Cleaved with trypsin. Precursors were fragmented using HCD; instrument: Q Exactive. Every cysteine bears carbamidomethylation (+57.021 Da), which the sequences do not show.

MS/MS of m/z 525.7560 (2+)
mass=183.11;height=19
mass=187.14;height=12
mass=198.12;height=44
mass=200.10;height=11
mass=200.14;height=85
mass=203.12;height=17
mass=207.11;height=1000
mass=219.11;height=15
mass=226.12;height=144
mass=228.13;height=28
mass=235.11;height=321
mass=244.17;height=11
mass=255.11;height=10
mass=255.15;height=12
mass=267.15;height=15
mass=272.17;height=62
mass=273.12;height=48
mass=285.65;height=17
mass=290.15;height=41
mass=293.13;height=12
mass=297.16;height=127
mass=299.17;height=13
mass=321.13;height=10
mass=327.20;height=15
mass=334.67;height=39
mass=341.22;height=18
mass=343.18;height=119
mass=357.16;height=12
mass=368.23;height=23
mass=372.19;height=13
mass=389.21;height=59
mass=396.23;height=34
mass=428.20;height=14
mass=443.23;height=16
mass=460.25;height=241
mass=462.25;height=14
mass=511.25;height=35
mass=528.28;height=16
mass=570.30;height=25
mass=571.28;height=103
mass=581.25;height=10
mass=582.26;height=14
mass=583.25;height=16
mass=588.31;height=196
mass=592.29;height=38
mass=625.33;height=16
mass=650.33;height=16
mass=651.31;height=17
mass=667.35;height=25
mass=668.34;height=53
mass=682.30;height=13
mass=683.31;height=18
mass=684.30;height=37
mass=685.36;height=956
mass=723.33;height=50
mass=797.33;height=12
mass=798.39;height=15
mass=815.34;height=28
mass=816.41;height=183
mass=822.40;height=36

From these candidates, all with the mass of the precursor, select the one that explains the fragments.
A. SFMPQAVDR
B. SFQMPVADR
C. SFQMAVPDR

The answer is A.

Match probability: 99%
Explained peaks:
mz,ion
198.12,internal PQ-CO
200.10,internal QA
207.11,a2
226.12,internal PQ
235.11,b2
273.12,y2-NH3
285.65,y5-H2O²⁺
290.15,y2
297.16,internal PQA
299.17,internal QAV
334.67,y6-NH3²⁺
343.18,y6²⁺
357.16,internal MPQ
372.19,y3-NH3
389.21,y3
396.23,internal PQAV
428.20,internal MPQA
443.23,y4-NH3
460.25,y4
511.25,internal PQAVD
570.30,y5-H2O
571.28,y5-NH3
588.31,y5
667.35,y6-H2O
668.34,y6-NH3
685.36,y6
798.39,y7-H2O
816.41,y7